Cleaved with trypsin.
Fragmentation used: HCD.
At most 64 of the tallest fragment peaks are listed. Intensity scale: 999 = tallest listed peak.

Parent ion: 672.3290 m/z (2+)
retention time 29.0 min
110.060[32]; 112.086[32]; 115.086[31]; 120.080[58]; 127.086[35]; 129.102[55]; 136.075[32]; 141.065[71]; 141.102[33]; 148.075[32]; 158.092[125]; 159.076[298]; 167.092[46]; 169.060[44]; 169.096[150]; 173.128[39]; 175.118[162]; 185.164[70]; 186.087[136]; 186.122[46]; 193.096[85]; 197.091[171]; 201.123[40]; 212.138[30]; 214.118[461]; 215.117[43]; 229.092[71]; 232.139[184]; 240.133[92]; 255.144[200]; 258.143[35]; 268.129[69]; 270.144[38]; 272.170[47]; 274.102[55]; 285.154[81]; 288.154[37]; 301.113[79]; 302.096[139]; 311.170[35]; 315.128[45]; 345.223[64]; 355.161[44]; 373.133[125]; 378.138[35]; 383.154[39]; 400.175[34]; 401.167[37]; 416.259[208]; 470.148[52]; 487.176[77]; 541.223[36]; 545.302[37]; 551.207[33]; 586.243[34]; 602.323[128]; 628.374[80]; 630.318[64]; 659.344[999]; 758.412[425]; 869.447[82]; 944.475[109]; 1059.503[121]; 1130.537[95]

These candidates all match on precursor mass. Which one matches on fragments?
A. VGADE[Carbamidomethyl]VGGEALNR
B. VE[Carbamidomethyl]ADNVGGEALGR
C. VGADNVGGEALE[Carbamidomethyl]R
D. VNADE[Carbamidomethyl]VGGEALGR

Pick D, VNADE[Carbamidomethyl]VGGEALGR.

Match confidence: 0.90
Ions assigned: 175.118 is y(1) | 232.139 is y(2) | 345.223 is y(3) | 416.259 is y(4) | 545.302 is y(5) | 602.323 is y(6) | 659.344 is y(7) | 758.412 is y(8) | 944.475 is y(9) | 1059.503 is y(10) | 1130.537 is y(11) | 214.118 is b(2) | 285.154 is b(3) | 586.243 is b(5) | 158.092 is y(1)-17 | 197.091 is b(2)-17 | 268.129 is b(3)-17 | 383.154 is b(4)-17 | 186.122 is a(2) | 186.087 is int NA | 274.102 is int DE[Carbamidomethyl]-28 | 301.113 is int NAD | 302.096 is int DE[Carbamidomethyl] | 315.128 is int GGEA | 373.133 is int ADE[Carbamidomethyl] | 401.167 is int DE[Carbamidomethyl]V | 487.176 is int NADE[Carbamidomethyl] | 112.086 is Imm-R-17